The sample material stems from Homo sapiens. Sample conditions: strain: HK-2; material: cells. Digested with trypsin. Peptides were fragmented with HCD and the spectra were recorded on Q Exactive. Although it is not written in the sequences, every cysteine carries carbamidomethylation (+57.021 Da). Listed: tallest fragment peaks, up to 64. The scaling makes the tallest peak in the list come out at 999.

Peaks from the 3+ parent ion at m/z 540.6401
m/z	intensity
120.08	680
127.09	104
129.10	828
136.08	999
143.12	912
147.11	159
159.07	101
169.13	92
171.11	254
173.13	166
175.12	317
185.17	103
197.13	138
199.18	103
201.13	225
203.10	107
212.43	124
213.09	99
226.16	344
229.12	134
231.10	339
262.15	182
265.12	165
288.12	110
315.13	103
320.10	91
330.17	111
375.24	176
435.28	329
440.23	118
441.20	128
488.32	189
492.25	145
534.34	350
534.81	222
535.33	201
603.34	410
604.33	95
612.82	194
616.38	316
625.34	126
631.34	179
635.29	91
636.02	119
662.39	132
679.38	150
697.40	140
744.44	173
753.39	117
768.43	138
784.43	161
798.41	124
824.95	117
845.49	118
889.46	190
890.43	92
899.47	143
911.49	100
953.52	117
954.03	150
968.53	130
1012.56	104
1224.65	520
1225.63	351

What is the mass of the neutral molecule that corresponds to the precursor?
The m/z less the proton mass (1.00728), all multiplied by 3, is 1618.898 Da.

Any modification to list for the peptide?
No, there is none to report.

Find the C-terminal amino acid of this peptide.
Arginine, R.

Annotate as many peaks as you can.
y1 = 175.12, y3 = 435.28, y4 = 534.34, y7 = 899.47, y8 = 1012.56, y10 = 1224.65, y10^2 = 612.82, b2 = 171.11, a2 = 143.12, int. PDLD = 441.20, imm(F) = 120.08, imm(Y) = 136.08

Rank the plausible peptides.
AVPKPDLDSYVFLR (prob. 99%)

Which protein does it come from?
DNA replication complex GINS protein SLD5 (GINS4, Q9BRT9), residues 161 to 174.

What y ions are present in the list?
y1, y3, y4, y7, y8 and y10.

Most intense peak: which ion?
m/z 136.08 is assigned as imm(Y), that is, the immonium ion of tyrosine.